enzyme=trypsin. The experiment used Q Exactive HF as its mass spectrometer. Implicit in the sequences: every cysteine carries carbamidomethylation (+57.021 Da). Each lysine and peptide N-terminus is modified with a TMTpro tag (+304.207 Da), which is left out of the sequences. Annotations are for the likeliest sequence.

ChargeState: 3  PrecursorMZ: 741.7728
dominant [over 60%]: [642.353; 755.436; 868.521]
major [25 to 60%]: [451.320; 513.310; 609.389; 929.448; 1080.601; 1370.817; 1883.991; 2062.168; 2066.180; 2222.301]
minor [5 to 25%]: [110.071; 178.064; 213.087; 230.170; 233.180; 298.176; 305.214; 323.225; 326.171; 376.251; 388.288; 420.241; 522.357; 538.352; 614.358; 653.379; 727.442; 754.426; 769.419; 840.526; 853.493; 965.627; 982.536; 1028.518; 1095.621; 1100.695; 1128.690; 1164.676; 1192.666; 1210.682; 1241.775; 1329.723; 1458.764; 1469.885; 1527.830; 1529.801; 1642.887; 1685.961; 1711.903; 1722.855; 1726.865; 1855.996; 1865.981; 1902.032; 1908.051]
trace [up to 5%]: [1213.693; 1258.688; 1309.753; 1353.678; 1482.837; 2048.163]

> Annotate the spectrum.
451.32 y1+; 538.35 y2+; 653.38 y3+; 754.43 y4+; 853.49 y5+; 982.54 y6+; 1095.62 y7+; 1258.69 y8+; 420.24 b1+; 965.63 b3+; 1128.69 b4+; 1241.78 b5+; 1370.82 b6+; 1469.89 b7+; 1685.96 b9+; 1100.70 a4+; 305.21 cleaved tag

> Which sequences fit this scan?
DKLYLEVTDSK
Chance of being right: 99%
Likely interfering peptide: AHEILPDLVCCSAK (3+, m/z 741.07): 513.31 b2+; 522.36 y2+; 609.39 y3+; 642.35 b3+; 755.44 b4+; 769.42 y4+; 868.52 b5+; 929.45 y5+; 1028.52 y6+; 1080.60 b7+; 1353.68 y9+